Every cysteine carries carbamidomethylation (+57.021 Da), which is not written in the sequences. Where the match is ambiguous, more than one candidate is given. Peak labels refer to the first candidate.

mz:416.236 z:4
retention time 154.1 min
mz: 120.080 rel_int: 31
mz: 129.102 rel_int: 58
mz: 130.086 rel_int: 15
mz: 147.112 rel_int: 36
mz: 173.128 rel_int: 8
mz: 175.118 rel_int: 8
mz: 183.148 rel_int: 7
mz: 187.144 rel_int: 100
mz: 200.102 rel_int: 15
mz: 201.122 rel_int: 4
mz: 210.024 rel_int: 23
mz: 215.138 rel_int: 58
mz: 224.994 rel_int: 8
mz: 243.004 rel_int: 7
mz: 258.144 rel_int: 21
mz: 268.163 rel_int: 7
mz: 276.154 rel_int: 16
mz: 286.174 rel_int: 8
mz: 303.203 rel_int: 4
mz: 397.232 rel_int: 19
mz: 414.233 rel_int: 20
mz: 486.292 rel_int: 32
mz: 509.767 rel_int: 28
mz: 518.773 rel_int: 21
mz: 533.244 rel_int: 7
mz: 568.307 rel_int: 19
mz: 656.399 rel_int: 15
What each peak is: 147.112 -> y1 +K, 276.154 -> y2 +E, 486.292 -> y4 +PI, 656.399 -> y6 +GL, 397.232 -> y7^2 +H, 518.773 -> y9^2 +EN, 568.307 -> y10^2 +V, 215.138 -> b2 +TI, 286.174 -> b3 +A, 414.233 -> b4 +Q, 129.102 -> y1-H2O, 130.086 -> y1-NH3, 258.144 -> y2-H2O, 509.767 -> y9-H2O^2, 268.163 -> b3-H2O, 187.144 -> a2, 200.102 -> int(AQ)
Assignment: TIAQLVENHGLPIEK
Chance of being right: 99%
Chemical formula: C74H124N20O23
Matched intensity: 82%
Source protein: Proline--tRNA ligase (proS, Q88NK2)
Residues the ladder does not order: T1-I2, E7-N8, G10-L11, P12-I13

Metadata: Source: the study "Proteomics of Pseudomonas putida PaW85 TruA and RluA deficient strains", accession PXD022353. In terms of species, the sample is from Pseudomonas putida KT2440. The digesting enzyme was trypsin. The instrument was LTQ Orbitrap XL.